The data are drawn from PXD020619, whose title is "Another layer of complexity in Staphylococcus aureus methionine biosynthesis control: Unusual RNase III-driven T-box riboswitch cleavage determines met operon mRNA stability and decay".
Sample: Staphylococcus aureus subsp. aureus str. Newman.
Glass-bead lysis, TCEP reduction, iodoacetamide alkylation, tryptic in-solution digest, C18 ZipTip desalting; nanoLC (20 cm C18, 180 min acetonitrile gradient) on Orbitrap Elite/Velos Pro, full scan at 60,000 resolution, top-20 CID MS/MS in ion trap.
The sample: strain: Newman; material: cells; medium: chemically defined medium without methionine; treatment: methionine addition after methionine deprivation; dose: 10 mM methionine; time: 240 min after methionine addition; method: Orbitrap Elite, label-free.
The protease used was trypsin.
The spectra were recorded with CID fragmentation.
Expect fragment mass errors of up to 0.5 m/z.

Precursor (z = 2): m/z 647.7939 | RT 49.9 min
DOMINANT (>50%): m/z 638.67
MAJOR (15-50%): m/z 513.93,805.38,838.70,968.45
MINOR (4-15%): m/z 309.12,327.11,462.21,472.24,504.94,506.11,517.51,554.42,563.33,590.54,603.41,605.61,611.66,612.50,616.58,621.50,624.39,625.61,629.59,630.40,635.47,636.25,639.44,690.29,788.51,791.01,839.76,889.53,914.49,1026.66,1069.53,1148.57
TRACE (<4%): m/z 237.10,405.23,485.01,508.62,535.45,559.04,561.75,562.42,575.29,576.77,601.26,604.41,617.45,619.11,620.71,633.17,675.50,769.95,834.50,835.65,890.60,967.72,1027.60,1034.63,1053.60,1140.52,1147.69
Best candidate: (+26)-AGATYDDIEDAK
Confidence in the match: moderate
Annotation:
* 638.67 = precursor-H2O++
* 805.38 = y7
* 968.45 = y8
* 1069.53 = y9
* 309.12 = b4-H2O
* 690.29 = y6
* 472.24 = b5-H2O
* 327.11 = b4
* 1148.57 = b11
* 1140.52 = y10
* 575.29 = y5